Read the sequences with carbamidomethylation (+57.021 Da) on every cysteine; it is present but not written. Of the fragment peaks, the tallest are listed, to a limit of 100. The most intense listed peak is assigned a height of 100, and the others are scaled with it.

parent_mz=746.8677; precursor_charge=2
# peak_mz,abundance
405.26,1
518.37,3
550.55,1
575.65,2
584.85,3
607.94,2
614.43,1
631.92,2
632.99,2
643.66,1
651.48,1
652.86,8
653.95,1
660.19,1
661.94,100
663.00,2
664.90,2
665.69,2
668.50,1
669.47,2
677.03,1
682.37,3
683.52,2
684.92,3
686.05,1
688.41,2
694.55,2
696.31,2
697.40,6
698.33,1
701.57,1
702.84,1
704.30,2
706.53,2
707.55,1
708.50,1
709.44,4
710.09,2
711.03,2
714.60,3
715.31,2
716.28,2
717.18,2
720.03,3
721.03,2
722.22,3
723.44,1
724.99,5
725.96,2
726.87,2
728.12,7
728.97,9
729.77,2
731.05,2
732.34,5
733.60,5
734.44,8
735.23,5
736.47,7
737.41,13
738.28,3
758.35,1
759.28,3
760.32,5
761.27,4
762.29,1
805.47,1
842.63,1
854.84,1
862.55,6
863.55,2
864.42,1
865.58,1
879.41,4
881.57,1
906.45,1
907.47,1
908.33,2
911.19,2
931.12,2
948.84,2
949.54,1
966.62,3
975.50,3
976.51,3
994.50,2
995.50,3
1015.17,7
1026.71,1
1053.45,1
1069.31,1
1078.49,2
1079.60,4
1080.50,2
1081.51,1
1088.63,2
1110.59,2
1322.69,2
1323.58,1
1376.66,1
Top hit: VAPDGSSFDVLTER
How sure: 0.99
Chemical formula: C64H101N17O24
Bonds covered: 6 of 13
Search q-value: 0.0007
Protein match: Strictosidine synthase conserved region domain-containing protein (KP509_19G001500, A0A8T2SKL4)
Position in protein: 176-189
Precursor neutral mass: 1491.721 Da
Fragment ions: 652.86: y12-H2O++ | 661.94: y12++ | 697.40: y13++ | 732.34: y6 | 737.41: prec-H2O++ | 879.41: y7 | 966.62: y8 | 975.50: b10

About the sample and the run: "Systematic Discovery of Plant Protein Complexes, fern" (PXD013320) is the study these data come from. The material is from Ceratopteris richardii. The sample: run type: fraction series; material: frond extract; extract: native extract, size exclusion chromatography. The proteins were cleaved with trypsin. Recorded on Orbitrap Fusion. Low-resolution MS/MS; allow 0.5 m/z on fragment masses.